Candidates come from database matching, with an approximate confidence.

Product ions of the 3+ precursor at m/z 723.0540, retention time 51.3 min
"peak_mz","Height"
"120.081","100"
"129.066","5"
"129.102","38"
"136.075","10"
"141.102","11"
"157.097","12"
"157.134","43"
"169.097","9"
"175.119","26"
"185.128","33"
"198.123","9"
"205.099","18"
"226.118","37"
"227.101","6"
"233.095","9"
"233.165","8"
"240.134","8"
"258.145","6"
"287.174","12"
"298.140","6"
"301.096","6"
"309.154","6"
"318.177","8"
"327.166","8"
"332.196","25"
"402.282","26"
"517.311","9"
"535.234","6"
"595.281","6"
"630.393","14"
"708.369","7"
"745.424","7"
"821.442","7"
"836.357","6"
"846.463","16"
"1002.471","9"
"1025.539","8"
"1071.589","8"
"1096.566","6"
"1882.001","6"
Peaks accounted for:
175.119 y1 +R
402.282 y3 +KV
517.311 y4 +D
630.393 y5 +I
745.424 y6 +D
846.463 y7 +T
1071.589 y9 +PQ
185.128 b2 +AL
595.281 b6
298.140 b6^2+
708.369 b7 +I
821.442 b8 +I
1025.539 b10 +FG
1096.566 b11 +A
157.134 a2
129.066 int(GA)
141.102 int(AP-28)
169.097 int(AP)
198.123 int(PQ-28)
205.099 int(FG)
226.118 int(PQ)
309.154 int(PQT-18)
327.166 int(PQT)
120.081 F immonium
Best candidate: ALSEHGIIFGAPQTDIDKVR
Probability: 99%
Runners-up: none in contention
Molecular formula: C96H155N27O30
Precursor error: -1.5 ppm
Matched intensity: 71%
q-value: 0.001
Protein match: Dihydrolipoyl dehydrogenase (lpdA, A0AAW7I0K5)
Protein positions: 68-87
Residues whose order the peaks leave open: A1-L2, S3-G6, F9-G10, P12-Q13, K18-V19

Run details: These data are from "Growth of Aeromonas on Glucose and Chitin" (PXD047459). Organisms in this study: Aeromonas bestiarum and Aeromonas rivuli. Recorded for this sample: strain: DSM 13956; material: culture supernatant (secretome); medium: M9 minimal medium with amorphous chitin 0.5 g/L. Proteins were proteolysed with trypsin. Which instrument and fragmentation? Q Exactive HF and HCD.